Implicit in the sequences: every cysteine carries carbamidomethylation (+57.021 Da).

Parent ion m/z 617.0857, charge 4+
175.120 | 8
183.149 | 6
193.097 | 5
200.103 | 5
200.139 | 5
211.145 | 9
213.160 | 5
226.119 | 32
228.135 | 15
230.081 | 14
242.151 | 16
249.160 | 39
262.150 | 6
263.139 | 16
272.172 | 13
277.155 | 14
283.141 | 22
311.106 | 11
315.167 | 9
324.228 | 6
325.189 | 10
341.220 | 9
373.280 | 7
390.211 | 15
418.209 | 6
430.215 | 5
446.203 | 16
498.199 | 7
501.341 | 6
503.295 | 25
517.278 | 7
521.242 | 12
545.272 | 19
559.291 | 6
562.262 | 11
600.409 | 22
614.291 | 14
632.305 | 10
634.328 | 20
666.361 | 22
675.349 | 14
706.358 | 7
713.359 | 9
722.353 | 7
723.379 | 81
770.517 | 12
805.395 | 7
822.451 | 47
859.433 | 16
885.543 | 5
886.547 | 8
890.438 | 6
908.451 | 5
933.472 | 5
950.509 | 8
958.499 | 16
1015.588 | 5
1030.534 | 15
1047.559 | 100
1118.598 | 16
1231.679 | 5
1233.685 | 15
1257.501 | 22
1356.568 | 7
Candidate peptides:
1) YLPGQYVSVQVLAPQVGYLQSR (99%)
Chemical formula: C114H177N29O32 | Precursor mass error: +0.9 ppm | Cleavages seen: 15 of 21 | Organism: Sordaria macrospora
Matched peaks: {"1047.559": "y9", "723.379": "y6", "822.451": "y7", "249.160": "a2", "226.119": "internal PQ", "503.295": "y4", "283.141": "internal PGQ", "666.361": "y5", "545.272": "internal PGQYV", "446.203": "internal PGQY", "1118.598": "y10", "242.151": "internal LQ", "263.139": "internal YV", "390.211": "y3", "1030.534": "y9-NH3", "228.135": "internal VQ", "277.155": "b2", "325.189": "internal PQV", "632.305": "internal PGQYVS", "341.220": "internal QVL", "315.167": "internal SVQ", "211.145": "internal LP", "175.120": "y1", "950.509": "y8", "706.358": "y6-NH3", "722.353": "b6", "183.149": "internal LP-CO", "559.291": "b5", "262.150": "y2", "890.438": "b8-H2O", "933.472": "y8-NH3", "200.139": "internal VQ-CO", "1231.679": "y11", "908.451": "b8", "213.160": "internal VL"}

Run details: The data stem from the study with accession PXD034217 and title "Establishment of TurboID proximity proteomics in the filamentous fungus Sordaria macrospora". The sample is from Sordaria macrospora. Experimental condition: material: mycelium; medium: Sordaria Westergaard's medium with 50 nM biotin and 40 mg/L arginine; time: 4 days growth; treatment: biotin boost 10 µM, 30 min; extract: biotin affinity purification (Strep-Tactin). Digestion protease: trypsin. The measurements were made on Q Exactive HF. The software merged each recognised isotope cluster into one peak at charge 1.